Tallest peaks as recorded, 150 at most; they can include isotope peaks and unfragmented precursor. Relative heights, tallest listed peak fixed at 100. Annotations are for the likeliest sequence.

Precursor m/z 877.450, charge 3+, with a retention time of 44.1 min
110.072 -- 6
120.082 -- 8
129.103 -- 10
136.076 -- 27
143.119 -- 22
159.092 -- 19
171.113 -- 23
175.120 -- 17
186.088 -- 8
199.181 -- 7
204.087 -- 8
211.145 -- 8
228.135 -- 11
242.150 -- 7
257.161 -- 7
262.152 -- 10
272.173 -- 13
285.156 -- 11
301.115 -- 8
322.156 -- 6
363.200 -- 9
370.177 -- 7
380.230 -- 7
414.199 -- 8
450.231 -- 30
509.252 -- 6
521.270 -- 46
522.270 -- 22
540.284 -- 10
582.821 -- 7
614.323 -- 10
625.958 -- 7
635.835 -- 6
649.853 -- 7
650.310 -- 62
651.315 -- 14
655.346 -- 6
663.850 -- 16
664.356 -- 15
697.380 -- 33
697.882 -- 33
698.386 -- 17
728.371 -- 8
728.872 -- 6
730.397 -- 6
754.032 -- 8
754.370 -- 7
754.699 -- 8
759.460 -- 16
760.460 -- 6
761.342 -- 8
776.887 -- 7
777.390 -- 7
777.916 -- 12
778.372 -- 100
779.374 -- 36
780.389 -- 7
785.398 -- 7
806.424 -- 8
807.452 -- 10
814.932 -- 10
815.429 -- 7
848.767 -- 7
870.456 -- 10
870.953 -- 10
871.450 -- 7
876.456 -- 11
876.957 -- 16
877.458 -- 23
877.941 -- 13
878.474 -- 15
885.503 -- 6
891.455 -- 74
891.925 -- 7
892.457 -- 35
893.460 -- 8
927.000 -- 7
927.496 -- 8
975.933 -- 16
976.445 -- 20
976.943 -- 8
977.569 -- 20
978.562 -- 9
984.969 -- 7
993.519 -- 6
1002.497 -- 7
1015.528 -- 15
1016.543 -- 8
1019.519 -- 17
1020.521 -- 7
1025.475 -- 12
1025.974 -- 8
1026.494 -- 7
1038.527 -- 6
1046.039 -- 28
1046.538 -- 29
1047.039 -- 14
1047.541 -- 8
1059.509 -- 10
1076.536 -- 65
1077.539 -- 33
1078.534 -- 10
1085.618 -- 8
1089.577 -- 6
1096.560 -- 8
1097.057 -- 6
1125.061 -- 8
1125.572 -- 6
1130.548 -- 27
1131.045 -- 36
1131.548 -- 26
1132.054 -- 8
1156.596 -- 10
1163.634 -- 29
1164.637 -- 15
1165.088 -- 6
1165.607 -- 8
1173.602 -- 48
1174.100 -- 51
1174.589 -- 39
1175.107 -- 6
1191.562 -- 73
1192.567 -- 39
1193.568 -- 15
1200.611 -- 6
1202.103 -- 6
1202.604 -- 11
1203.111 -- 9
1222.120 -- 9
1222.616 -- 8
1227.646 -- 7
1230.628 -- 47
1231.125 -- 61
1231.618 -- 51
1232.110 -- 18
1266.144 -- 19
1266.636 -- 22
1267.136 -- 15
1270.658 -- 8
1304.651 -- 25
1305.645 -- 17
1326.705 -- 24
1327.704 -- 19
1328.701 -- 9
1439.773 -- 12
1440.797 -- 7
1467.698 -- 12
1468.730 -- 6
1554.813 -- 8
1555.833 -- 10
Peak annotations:
175.120	y_1
262.152	y_2
363.200	y_3
450.231	y_4
521.270	y_5
650.310	y_6
778.372	y_7
891.455	y_8
1019.519	y_9
1076.536	y_10
1191.562	y_11
1304.651	y_12
1467.698	y_13
1046.039	y_18(2+)
1096.560	y_19(2+)
1125.061	y_20(2+)
1173.602	y_21(2+)
1230.628	y_23(2+)
1266.144	y_24(2+)
171.113	b_2
228.135	b_3
285.156	b_4
540.284	b_7
977.569	b_11
1163.634	b_12
1326.705	b_13
663.850	b_13(2+)
1439.773	b_14
1554.813	b_15
777.916	b_15(2+)
806.424	b_16(2+)
870.456	b_17(2+)
927.000	b_18(2+)
761.342	y_7-NH3
1002.497	y_9-NH3
1059.509	y_10-NH3
1165.088	y_21-NH3(2+)
1222.120	y_23-NH3(2+)
655.346	b_13-NH3(2+)
143.119	a_2
257.161	a_4
877.458	p(3+)
186.088	int. GQ
242.150	int. QL
301.115	int. DGQ
414.199	int. LDGQ
136.076	Imm-Y
159.092	Imm-W
522.270	y_5 13C
651.315	y_6 13C
664.356	b_13(2+) 13C
779.374	y_7 13C
870.953	b_17(2+) 13C
871.450	b_17(2+) 13C2
892.457	y_8 13C
893.460	y_8 13C2
927.496	b_18(2+) 13C
1020.521	y_9 13C
1046.538	y_18(2+) 13C
1047.039	y_18(2+) 13C2
1047.541	y_18(2+) 13C3
1077.539	y_10 13C
1078.534	y_10 13C2
1097.057	y_19(2+) 13C
1125.572	y_20(2+) 13C
1164.637	b_12 13C
1174.100	y_21(2+) 13C
1192.567	y_11 13C
1193.568	y_11 13C2
1222.616	y_23-NH3(2+) 13C
1231.125	y_23(2+) 13C
1231.618	y_23(2+) 13C2
1232.110	y_23(2+) 13C3
1266.636	y_24(2+) 13C
1267.136	y_24(2+) 13C2
1305.645	y_12 13C
1327.704	b_13 13C
1328.701	b_13 13C2
Call: VAGGPGTPRLAWYLDGQLQEASTSR, 0.99
Calculated monoisotopic mass: 2629.3249 Da | Explained intensity: 68% | Protein: Transmembrane protein 25 (TMEM25, Q86YD3) | Residues: 54-78 | Protein's organism: Homo sapiens | Residues whose order the peaks leave open: P8-A11

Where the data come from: Species of origin: Homo sapiens. Peptides were produced with trypsin as the protease. Fragmented using HCD.